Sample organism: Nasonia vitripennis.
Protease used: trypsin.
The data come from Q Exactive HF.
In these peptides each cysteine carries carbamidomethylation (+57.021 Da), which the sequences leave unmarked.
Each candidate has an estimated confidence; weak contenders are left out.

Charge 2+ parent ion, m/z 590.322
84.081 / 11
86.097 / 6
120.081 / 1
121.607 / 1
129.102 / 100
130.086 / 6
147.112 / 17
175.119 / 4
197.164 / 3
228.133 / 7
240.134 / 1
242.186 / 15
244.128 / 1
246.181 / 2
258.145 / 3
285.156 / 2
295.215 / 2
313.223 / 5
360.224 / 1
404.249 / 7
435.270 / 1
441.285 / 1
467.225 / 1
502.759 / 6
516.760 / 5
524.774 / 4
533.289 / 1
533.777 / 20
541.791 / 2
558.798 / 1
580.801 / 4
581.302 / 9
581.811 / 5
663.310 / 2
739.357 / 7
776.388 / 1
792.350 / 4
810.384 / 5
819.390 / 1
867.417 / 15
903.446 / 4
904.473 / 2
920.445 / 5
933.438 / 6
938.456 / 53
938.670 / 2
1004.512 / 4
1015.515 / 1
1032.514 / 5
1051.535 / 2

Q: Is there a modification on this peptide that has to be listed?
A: No, nothing to report.

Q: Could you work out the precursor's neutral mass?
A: In daltons, 1178.629, from (m/z − 1.00728) × 2.

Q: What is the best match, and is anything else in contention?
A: IKAGAGYDKEK
Estimated confidence: 99%
Other candidates: -

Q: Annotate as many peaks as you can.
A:
m/z 84.081: imm K-NH3
m/z 86.097: imm L/I
m/z 129.102: y1-H2O
m/z 130.086: y1-NH3
m/z 147.112: y1
m/z 242.186: b2
m/z 244.128: internal-DK
m/z 258.145: y2-H2O
m/z 295.215: b3-H2O
m/z 313.223: b3
m/z 404.249: y3
m/z 441.285: b5
m/z 524.774: y10-H2O(2+)
m/z 533.777: y10(2+)
m/z 581.811: prec-NH3(2+)
m/z 739.357: y6
m/z 776.388: b8
m/z 810.384: y7
m/z 867.417: y8
m/z 904.473: b9
m/z 920.445: y9-H2O
m/z 938.456: y9
m/z 1015.515: b10-H2O

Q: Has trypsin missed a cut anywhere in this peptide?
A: Count: 2. Location: after K2 and K9.

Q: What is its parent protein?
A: Apolipophorins (100120378, A0A7M7G5E8), residues 341 to 351.

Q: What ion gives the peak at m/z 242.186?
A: m/z 242.186 is labelled b2, which refers to the first 2 residues (IK), charge 1+.

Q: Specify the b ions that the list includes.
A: b2, b3, b5, b8 and b9.